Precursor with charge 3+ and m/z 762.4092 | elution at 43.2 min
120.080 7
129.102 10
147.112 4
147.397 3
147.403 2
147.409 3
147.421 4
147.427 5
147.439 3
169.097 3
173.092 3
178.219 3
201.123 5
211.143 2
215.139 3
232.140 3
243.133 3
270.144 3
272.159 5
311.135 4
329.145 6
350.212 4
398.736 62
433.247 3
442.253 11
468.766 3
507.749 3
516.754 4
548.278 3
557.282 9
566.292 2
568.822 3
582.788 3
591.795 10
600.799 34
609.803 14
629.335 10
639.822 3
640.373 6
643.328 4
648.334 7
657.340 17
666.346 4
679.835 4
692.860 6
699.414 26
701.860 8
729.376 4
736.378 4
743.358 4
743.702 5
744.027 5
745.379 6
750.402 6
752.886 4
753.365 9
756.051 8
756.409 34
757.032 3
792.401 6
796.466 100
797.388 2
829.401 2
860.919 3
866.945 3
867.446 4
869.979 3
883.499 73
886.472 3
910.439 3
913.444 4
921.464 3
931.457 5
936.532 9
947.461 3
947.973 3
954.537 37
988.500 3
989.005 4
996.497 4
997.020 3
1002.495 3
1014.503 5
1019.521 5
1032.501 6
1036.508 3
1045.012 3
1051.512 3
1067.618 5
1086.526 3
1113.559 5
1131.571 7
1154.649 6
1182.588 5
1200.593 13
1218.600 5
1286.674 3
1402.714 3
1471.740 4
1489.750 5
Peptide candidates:
1) EAQMEKTLTVSLASPPSAVIGR (99%)
Error: -1.7 ppm; Residues whose order the peaks leave open: E1-Q3, M4-L8, P16-A18, V19-I20, G21-R22
Identified fragments:
ion	m/z
y2	232.140
y7	699.414
y7++	350.212
y8	796.466
y8++	398.736
y9	883.499
y9++	442.253
y10	954.537
y11	1067.618
y12	1154.649
b3	329.145
b8	931.457
b9	1032.501
b9++	516.754
b10	1131.571
b10++	566.292
b11	1218.600
b11++	609.803
b12++	666.346
b13	1402.714
b13++	701.860
b14	1489.750
b14++	745.379
b18++	921.464
y9-H2O++	433.247
y10-H2O	936.532
y10-H2O++	468.766
y12-H2O++	568.822
b3-H2O	311.135
b8-H2O	913.444
b9-H2O++	507.749
b10-H2O	1113.559
b10-H2O++	557.282
b11-H2O	1200.593
b11-H2O++	600.799
b12-H2O++	657.340
b13-H2O++	692.860
b14-H2O	1471.740
b14-H2O++	736.378
a2	173.092
parent-H2O+++	756.409
int(TV)	201.123
int(TL)	215.139
int(SLA)	272.159

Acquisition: Sample conditions: run type: standard. Dissociation method: HCD. No biological sample was used; the peptides were synthesised.